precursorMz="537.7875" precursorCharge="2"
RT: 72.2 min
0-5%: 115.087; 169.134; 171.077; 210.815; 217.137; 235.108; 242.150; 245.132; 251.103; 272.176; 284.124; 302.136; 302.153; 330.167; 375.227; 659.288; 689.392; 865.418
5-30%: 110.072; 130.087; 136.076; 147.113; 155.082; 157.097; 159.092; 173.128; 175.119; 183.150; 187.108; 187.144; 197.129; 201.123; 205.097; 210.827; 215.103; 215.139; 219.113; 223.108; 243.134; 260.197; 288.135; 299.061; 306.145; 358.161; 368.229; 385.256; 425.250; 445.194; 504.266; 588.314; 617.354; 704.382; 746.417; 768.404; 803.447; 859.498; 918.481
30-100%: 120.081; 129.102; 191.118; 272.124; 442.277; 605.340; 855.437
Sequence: GVDVSLEDIK
Probability correct: 99%
PTMs: none
Theoretical neutral mass: 1073.5605 Da
Precursor error: -0.0 ppm
Share of listed intensity explained: 31%
Backbone bonds with an ion: 8 of 9
Source protein: Voltage-dependent calcium channel subunit alpha-2/delta-1 (CACNA2D1, P54289)
Observed mass: 1073.560 Da
Order not shown by the fragments: G1-V2
Peak annotations: a2 at 129.102 | y1-17 at 130.087 | y1 at 147.113 | b2 at 157.097 | y2 at 260.197 | b3 at 272.124 | int(DVS-18) at 284.124 | int(DVS) at 302.136 | int(SLE) at 330.167 | int(LED) at 358.161 | y3 at 375.227 | int(SLED) at 445.194 | y4 at 504.266 | y5 at 617.354 | y6 at 704.382 | y7 at 803.447 | y8 at 918.481

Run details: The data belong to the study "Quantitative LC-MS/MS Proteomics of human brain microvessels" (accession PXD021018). Sample source (organism): Homo sapiens. Sample details: material: brain microvessels; extract: tryptic peptides (FASP). Enzymatic digestion was performed using trypsin. Fragmentation by HCD; spectra measured on Q Exactive HF.